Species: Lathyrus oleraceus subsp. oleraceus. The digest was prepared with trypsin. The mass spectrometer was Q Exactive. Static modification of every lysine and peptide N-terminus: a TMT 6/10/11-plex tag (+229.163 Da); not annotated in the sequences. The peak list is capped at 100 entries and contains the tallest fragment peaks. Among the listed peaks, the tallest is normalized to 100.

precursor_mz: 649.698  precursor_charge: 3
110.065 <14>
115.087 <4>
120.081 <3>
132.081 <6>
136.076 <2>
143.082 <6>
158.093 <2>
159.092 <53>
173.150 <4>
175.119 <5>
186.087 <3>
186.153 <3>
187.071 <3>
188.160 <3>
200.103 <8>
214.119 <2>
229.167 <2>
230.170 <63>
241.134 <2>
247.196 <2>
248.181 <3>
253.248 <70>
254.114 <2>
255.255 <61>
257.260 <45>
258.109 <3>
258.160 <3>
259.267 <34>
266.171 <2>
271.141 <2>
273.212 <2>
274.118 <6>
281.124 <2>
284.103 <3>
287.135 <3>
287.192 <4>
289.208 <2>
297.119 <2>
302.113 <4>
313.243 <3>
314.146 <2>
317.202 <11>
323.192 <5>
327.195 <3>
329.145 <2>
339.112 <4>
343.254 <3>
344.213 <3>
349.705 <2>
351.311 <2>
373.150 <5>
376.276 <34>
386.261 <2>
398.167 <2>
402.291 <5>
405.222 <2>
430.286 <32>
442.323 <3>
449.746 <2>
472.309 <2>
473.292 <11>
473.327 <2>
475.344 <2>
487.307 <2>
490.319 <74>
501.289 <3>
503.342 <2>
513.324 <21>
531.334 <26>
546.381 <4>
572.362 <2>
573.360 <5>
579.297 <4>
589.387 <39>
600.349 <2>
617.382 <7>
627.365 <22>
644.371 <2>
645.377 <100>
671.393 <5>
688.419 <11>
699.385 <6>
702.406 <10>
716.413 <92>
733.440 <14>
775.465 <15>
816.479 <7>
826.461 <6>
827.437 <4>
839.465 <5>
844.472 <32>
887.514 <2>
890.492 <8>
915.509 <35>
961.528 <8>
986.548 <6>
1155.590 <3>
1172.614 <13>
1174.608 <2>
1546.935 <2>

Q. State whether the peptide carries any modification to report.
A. No, none.

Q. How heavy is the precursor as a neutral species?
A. Subtract 1.00728 from the m/z and multiply the result by 3: 1946.072 Da.

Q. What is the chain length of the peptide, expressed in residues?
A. It has 14 residues.

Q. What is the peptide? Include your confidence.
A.
  SLTNAQAAADWVNK, secure

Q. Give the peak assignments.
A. int AA-CO at 115.087; int AA at 143.082; int NA-CO at 158.093; immonium W at 159.092; int NA at 186.087; int AD at 187.071; int AQ at 200.103; int VN at 214.119; intact tag at 230.170; int AAD at 258.109; int AQA at 271.141; int DW-CO at 274.118; int TNA at 287.135; a1 at 289.208; int DW at 302.113; int NAQ at 314.146; b1 at 317.202; int AAAD at 329.145; int ADW at 373.150; y1 at 376.276; a2 at 402.291; b2 at 430.286; y2-H2O at 472.309; y2-NH3 at 473.292; y2 at 490.319; a3 at 503.342; b3-H2O at 513.324; b3 at 531.334; y3-NH3 at 572.362; y3 at 589.387; a4 at 617.382; b4-H2O at 627.365; b4 at 645.377; a5 at 688.419; b5-NH3 at 699.385; b5 at 716.413; y4 at 775.465; a6 at 816.479; b6-H2O at 826.461; b6 at 844.472; a7 at 887.514; y5 at 890.492; b7 at 915.509; y6 at 961.528; b8 at 986.548; b10-NH3 at 1155.590; b10 at 1172.614

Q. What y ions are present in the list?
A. y1, y2, y3, y4, y5 and y6.

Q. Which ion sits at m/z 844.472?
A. What appears at m/z 844.472 is b6, namely the first 6 residues (SLTNAQ), charge 1+.